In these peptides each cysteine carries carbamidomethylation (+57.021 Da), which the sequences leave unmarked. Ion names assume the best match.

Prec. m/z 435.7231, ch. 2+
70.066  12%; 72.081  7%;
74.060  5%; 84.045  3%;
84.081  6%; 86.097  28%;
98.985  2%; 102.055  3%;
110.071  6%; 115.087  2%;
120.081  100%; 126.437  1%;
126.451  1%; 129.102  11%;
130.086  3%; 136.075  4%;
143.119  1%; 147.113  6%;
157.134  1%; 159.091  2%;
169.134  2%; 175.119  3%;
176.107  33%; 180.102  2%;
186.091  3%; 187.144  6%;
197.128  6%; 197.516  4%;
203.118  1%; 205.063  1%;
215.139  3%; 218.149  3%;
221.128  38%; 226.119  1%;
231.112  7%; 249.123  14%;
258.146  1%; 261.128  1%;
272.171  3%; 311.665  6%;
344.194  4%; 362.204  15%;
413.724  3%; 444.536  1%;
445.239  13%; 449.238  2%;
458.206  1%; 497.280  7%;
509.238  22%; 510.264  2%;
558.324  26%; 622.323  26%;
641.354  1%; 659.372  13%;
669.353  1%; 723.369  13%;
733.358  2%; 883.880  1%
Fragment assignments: 74.06 (immonium T), 84.08 (immonium K-NH3), 86.10 (immonium L/I), 120.08 (immonium F), 129.10 (y1-H2O+), 130.09 (y1-NH3+), 147.11 (y1+), 187.14 (int(TI-CO)), 197.13 (int(TI-H2O)), 205.06 (int(M(+15.99)G)), 215.14 (int(TI)), 218.15 (y2+), 221.13 (a2+), 231.11 (b2-H2O+), 249.12 (b2+), 261.13 (int(IM(+15.99))), 311.67 (y6++), 344.19 (b3-H2O+), 362.20 (b3+), 445.24 (y5-CH4SO+), 509.24 (b4+), 558.32 (y6-CH4SO+), 622.32 (y6+), 659.37 (y7-CH4SO+), 723.37 (y7+)
Peptide: FTIM(+15.99)GSAK - 99%
Modifications: oxidation on M4
Formula: C38H63N9O12S
Theoretical neutral mass: 869.4317 Da
Precursor error: -0.0 ppm
Matched intensity: 76%
Bonds covered: 6 of 7
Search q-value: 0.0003
Source protein: K Homology domain-containing protein (SMACR_00067, A0A8S8ZHL5)
Position in protein: 336-343
Precursor neutral mass: 869.432 Da
Stretches of unproven order: G5-S6

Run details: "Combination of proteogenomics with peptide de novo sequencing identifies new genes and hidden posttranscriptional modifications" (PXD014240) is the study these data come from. The sample originates from Sordaria macrospora. Sample details: strain: R19027 (wild type); genotype: wild type; genome: PRJNA391581; material: mycelium; time: 7 days; medium: BMM liquid medium; method: trypsin digestion, pH 8. The digest was prepared with trypsin.